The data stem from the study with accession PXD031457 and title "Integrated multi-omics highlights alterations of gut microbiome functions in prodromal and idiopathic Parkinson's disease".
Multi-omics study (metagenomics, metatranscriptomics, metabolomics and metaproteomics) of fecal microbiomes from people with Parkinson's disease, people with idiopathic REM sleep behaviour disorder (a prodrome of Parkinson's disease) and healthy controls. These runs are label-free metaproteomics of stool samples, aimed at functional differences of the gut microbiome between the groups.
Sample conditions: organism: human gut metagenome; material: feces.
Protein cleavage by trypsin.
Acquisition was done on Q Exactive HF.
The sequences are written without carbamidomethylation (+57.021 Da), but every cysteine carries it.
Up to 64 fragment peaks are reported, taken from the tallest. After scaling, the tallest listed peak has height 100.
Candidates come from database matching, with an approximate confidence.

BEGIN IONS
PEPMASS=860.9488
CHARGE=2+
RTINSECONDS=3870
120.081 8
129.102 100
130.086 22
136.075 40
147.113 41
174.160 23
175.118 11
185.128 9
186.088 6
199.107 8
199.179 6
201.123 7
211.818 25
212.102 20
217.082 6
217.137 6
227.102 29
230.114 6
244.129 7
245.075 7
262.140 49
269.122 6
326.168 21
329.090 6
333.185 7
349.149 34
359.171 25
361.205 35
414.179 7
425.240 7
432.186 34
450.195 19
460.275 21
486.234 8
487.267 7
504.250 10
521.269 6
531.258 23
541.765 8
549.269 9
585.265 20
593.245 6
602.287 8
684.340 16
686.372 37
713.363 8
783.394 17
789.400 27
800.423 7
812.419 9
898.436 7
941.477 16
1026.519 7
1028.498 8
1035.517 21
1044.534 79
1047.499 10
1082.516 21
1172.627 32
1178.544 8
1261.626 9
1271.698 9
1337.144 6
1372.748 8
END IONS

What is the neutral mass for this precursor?
Result 1719.883 Da; calc: (m/z − 1.00728) × 2.

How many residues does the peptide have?
Number of residues: 15.

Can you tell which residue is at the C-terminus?
K = lysine.

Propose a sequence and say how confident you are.
YGQTVKPFNPEVVDK
Conf.: near certain

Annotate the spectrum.
imm F at 120.081, y1-H2O at 129.102, y1-NH3 at 130.086, imm Y at 136.075, y1 at 147.113, int. GQ at 186.088, int. PE-CO at 199.107, int. TV at 201.123, int. NP at 212.102, int. PE at 227.102, int. QT at 230.114, y2-H2O at 244.129, y2 at 262.140, int. PEV at 326.168, b3 at 349.149, int. PFN at 359.171, y3 at 361.205, int. PEVV at 425.240, b4-H2O at 432.186, b4 at 450.195, y4 at 460.275, int. KPFN at 487.267, a5 at 521.269, b5-H2O at 531.258, b5 at 549.269, int. PFNPE at 585.265, int. PFNPEV at 684.340, y6 at 686.372, y7-NH3 at 783.394, y7 at 800.423, y9-H2O at 1026.519, b9 at 1035.517, y9 at 1044.534, y10 at 1172.627, b11 at 1261.626, y11 at 1271.698, y12 at 1372.748

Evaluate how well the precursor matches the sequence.
Calculated m/z 860.9489 implies an error of -0.1 ppm.

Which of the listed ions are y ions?
y1, y2, y3, y4, y6, y7, y9, y10, y11 and y12.

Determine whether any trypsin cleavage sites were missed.
No.

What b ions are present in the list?
b3, b4, b5, b9 and b11.